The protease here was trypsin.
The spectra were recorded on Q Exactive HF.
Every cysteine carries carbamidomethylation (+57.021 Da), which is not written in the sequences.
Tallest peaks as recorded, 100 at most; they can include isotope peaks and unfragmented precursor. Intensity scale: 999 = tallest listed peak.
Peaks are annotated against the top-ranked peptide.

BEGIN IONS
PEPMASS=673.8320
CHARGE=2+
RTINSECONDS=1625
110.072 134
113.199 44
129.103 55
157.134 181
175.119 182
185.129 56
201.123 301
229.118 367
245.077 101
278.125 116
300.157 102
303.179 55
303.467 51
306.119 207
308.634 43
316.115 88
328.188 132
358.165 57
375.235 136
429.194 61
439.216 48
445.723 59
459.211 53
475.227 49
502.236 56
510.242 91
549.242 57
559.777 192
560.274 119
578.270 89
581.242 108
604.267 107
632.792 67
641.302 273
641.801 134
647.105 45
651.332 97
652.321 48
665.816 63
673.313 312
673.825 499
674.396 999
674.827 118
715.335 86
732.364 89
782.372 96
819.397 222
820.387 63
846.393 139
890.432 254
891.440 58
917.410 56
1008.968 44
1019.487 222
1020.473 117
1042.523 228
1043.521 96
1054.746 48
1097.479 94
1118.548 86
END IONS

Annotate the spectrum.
[(175.12, "y1"), (475.23, "y4"), (604.27, "y5"), (732.36, "y6"), (819.40, "y7"), (890.43, "y8"), (445.72, "y8++"), (1019.49, "y9"), (510.24, "y9++"), (1118.55, "y10"), (559.78, "y10++"), (229.12, "b2"), (328.19, "b3"), (715.34, "y6-NH3"), (439.22, "b4-H2O"), (578.27, "b11-NH3++"), (201.12, "a2"), (300.16, "int(VEA)"), (560.27, "y10++ isotope"), (891.44, "y8 isotope")]

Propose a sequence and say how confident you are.
DIVEASKEGNER
ID confidence: 0.99
Close rivals: none in contention

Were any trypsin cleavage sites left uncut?
1 found, after K7.

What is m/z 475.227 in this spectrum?
m/z 475.227 corresponds to y4, i.e. the last 4 residues (GNER), charge 1+.

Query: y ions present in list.
y1, y4, y5, y6, y7, y8, y9 and y10.